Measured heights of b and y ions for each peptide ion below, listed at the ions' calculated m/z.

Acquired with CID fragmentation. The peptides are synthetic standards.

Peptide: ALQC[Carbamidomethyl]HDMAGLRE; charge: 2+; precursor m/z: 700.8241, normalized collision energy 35
BEGIN PEAKS
Masse 304.162, Int. 0.234 <y2>
Masse 313.187, Int. 0.114 <b3>
Masse 363.155, Int. 0.016 <b6^2>
Masse 396.189, Int. 0.034 <y7^2>
Masse 417.246, Int. 0.106 <y3>
Masse 464.719, Int. 0.119 <y8^2>
Masse 473.218, Int. 0.115 <b4>
Masse 474.267, Int. 0.549 <y4>
Masse 544.734, Int. 0.399 <y9^2>
Masse 545.304, Int. 0.719 <y5>
Masse 549.247, Int. 0.050 <b10^2>
Masse 608.763, Int. 0.434 <y10^2>
Masse 610.277, Int. 0.312 <b5>
Masse 627.298, Int. 0.863 <b11^2>
Masse 665.306, Int. 0.798 <y11^2>
Masse 676.345, Int. 0.875 <y6>
Masse 725.304, Int. 0.478 <b6>
Masse 791.372, Int. 0.835 <y7>
Masse 856.344, Int. 0.253 <b7>
Masse 927.381, Int. 0.348 <b8>
Masse 928.431, Int. 1.000 <y8>
Masse 984.403, Int. 0.137 <b9>
Masse 1088.461, Int. 0.848 <y9>
Masse 1097.487, Int. 0.443 <b10>
Masse 1216.520, Int. 0.140 <y10>
Masse 1253.588, Int. 0.007 <b11>
Masse 1329.604, Int. 0.003 <y11>
END PEAKS

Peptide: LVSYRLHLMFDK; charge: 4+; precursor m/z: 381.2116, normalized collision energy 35
BEGIN PEAKS
Masse 147.113, Int. 0.009 <y1>
Masse 205.108, Int. 0.001 <y3^2>
Masse 213.160, Int. 0.037 <b2>
Masse 262.140, Int. 0.002 <y2>
Masse 270.628, Int. 0.002 <y4^2>
Masse 290.505, Int. 0.002 <b7^3>
Masse 300.192, Int. 0.001 <b3>
Masse 310.182, Int. 0.002 <b5^2>
Masse 327.170, Int. 0.019 <y5^2>
Masse 328.199, Int. 0.007 <b8^3>
Masse 371.879, Int. 0.009 <b9^3>
Masse 395.699, Int. 0.002 <y6^2>
Masse 408.218, Int. 0.003 <y9^3>
Masse 409.208, Int. 0.022 <y3>
Masse 435.253, Int. 0.023 <b7^2>
Masse 437.229, Int. 1.000 <y10^3>
Masse 452.241, Int. 0.003 <y7^2>
Masse 459.245, Int. 0.025 <b11^3>
Masse 463.255, Int. 0.002 <b4>
Masse 491.795, Int. 0.021 <b8^2>
Masse 530.292, Int. 0.003 <y8^2>
Masse 540.249, Int. 0.017 <y4>
Masse 557.315, Int. 0.005 <b9^2>
Masse 611.824, Int. 0.010 <y9^2>
Masse 619.356, Int. 0.001 <b5>
Masse 630.850, Int. 0.002 <b10^2>
Masse 653.333, Int. 0.008 <y5>
Masse 655.340, Int. 0.016 <y10^2>
Masse 688.363, Int. 0.001 <b11^2>
Masse 704.874, Int. 0.001 <y11^2>
Masse 732.440, Int. 0.001 <b6>
Masse 790.392, Int. 0.001 <y6>
Masse 869.499, Int. 0.001 <b7>
Masse 903.476, Int. 0.001 <y7>
Masse 1113.624, Int. 0.001 <b9>
END PEAKS

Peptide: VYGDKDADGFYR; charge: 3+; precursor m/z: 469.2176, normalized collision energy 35
BEGIN PEAKS
Masse 169.595, Int. 0.007 <y2^2>
Masse 175.119, Int. 0.013 <y1>
Masse 243.129, Int. 0.014 <y3^2>
Masse 263.139, Int. 0.092 <b2>
Masse 271.640, Int. 0.004 <y4^2>
Masse 282.145, Int. 0.004 <b5^2>
Masse 320.160, Int. 0.008 <b3>
Masse 329.153, Int. 0.021 <y5^2>
Masse 338.182, Int. 0.016 <y2>
Masse 339.658, Int. 0.011 <b6^2>
Masse 364.672, Int. 0.008 <y6^2>
Masse 375.177, Int. 0.014 <b7^2>
Masse 422.185, Int. 0.006 <y7^2>
Masse 432.690, Int. 0.021 <b8^2>
Masse 435.187, Int. 0.014 <b4>
Masse 461.201, Int. 0.203 <b9^2>
Masse 485.251, Int. 0.011 <y3>
Masse 486.233, Int. 0.015 <y8^2>
Masse 534.735, Int. 0.003 <b10^2>
Masse 542.272, Int. 0.040 <y4>
Masse 543.746, Int. 0.024 <y9^2>
Masse 563.282, Int. 0.059 <b5>
Masse 572.257, Int. 1.000 <y10^2>
Masse 616.267, Int. 0.004 <b11^2>
Masse 653.789, Int. 0.257 <y11^2>
Masse 657.299, Int. 0.017 <y5>
Masse 678.309, Int. 0.014 <b6>
Masse 728.336, Int. 0.011 <y6>
Masse 749.346, Int. 0.014 <b7>
Masse 843.363, Int. 0.005 <y7>
Masse 864.373, Int. 0.001 <b8>
Masse 921.395, Int. 0.001 <b9>
Masse 971.458, Int. 0.001 <y8>
END PEAKS

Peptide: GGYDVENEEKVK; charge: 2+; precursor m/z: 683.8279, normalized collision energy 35
BEGIN PEAKS
Masse 246.181, Int. 0.106 <y2>
Masse 278.114, Int. 0.096 <b3>
Masse 374.276, Int. 0.139 <y3>
Masse 393.140, Int. 0.342 <b4>
Masse 438.227, Int. 0.004 <y7^2>
Masse 487.761, Int. 0.159 <y8^2>
Masse 492.209, Int. 0.201 <b5>
Masse 503.319, Int. 0.188 <y4>
Masse 545.275, Int. 0.312 <y9^2>
Masse 610.775, Int. 0.005 <b11^2>
Masse 621.251, Int. 0.091 <b6>
Masse 626.806, Int. 0.302 <y10^2>
Masse 632.361, Int. 0.136 <y5>
Masse 655.317, Int. 0.045 <y11^2>
Masse 735.294, Int. 0.028 <b7>
Masse 746.404, Int. 0.537 <y6>
Masse 864.337, Int. 0.040 <b8>
Masse 875.447, Int. 1.000 <y7>
Masse 974.515, Int. 0.501 <y8>
Masse 993.380, Int. 0.093 <b9>
Masse 1089.542, Int. 0.224 <y9>
Masse 1121.475, Int. 0.109 <b10>
Masse 1220.543, Int. 0.463 <b11>
Masse 1252.606, Int. 0.008 <y10>
END PEAKS

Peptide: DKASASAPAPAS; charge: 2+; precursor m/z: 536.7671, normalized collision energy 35
BEGIN PEAKS
Masse 177.087, Int. 0.004 <y2>
Masse 244.129, Int. 0.020 <b2>
Masse 274.140, Int. 0.562 <y3>
Masse 315.166, Int. 0.017 <b3>
Masse 316.156, Int. 0.003 <b7^2>
Masse 345.177, Int. 0.027 <y4>
Masse 364.682, Int. 0.002 <b8^2>
Masse 400.201, Int. 0.012 <b9^2>
Masse 402.198, Int. 0.060 <b4>
Masse 442.230, Int. 0.478 <y5>
Masse 448.727, Int. 0.124 <b10^2>
Masse 473.235, Int. 0.166 <b5>
Masse 479.254, Int. 0.008 <y11^2>
Masse 484.246, Int. 0.759 <b11^2>
Masse 513.267, Int. 0.238 <y6>
Masse 560.267, Int. 0.248 <b6>
Masse 600.299, Int. 0.138 <y7>
Masse 631.305, Int. 0.513 <b7>
Masse 671.336, Int. 0.063 <y8>
Masse 728.357, Int. 0.038 <b8>
Masse 758.368, Int. 0.029 <y9>
Masse 799.394, Int. 1.000 <b9>
Masse 829.405, Int. 0.093 <y10>
Masse 896.447, Int. 0.004 <b10>
Masse 957.500, Int. 0.001 <y11>
Masse 967.484, Int. 0.055 <b11>
END PEAKS

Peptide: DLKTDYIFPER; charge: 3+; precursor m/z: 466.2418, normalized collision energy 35
BEGIN PEAKS
Masse 175.119, Int. 0.014 <y1>
Masse 179.110, Int. 0.001 <b3^2>
Masse 201.111, Int. 0.129 <y3^2>
Masse 229.118, Int. 0.019 <b2>
Masse 274.645, Int. 0.559 <y4^2>
Masse 287.148, Int. 0.002 <b5^2>
Masse 304.162, Int. 0.031 <y2>
Masse 331.187, Int. 0.070 <y5^2>
Masse 357.213, Int. 0.025 <b3>
Masse 368.679, Int. 0.042 <b6^2>
Masse 401.214, Int. 0.936 <y3>
Masse 412.719, Int. 0.009 <y6^2>
Masse 425.221, Int. 0.417 <b7^2>
Masse 458.261, Int. 0.033 <b4>
Masse 470.232, Int. 0.001 <y7^2>
Masse 498.755, Int. 0.755 <b8^2>
Masse 520.756, Int. 0.002 <y8^2>
Masse 547.282, Int. 0.009 <b9^2>
Masse 548.283, Int. 1.000 <y4>
Masse 573.288, Int. 0.025 <b5>
Masse 584.803, Int. 0.065 <y9^2>
Masse 641.346, Int. 0.008 <y10^2>
Masse 661.367, Int. 0.041 <y5>
Masse 736.351, Int. 0.649 <b6>
Masse 849.435, Int. 0.463 <b7>
Masse 996.504, Int. 0.049 <b8>
END PEAKS

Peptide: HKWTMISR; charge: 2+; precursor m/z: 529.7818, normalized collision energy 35
BEGIN PEAKS
Masse 175.119, Int. 0.039 <y1>
Masse 262.151, Int. 0.021 <y2>
Masse 266.161, Int. 0.172 <b2>
Masse 277.148, Int. 0.009 <b4^2>
Masse 304.165, Int. 0.011 <y5^2>
Masse 375.235, Int. 0.022 <y3>
Masse 397.205, Int. 0.011 <y6^2>
Masse 399.210, Int. 0.016 <b6^2>
Masse 452.240, Int. 0.102 <b3>
Masse 461.252, Int. 0.365 <y7^2>
Masse 506.276, Int. 0.046 <y4>
Masse 553.288, Int. 0.011 <b4>
Masse 607.323, Int. 0.209 <y5>
Masse 684.329, Int. 0.023 <b5>
Masse 793.403, Int. 1.000 <y6>
Masse 797.413, Int. 0.023 <b6>
Masse 884.445, Int. 0.025 <b7>
Masse 921.497, Int. 0.099 <y7>
END PEAKS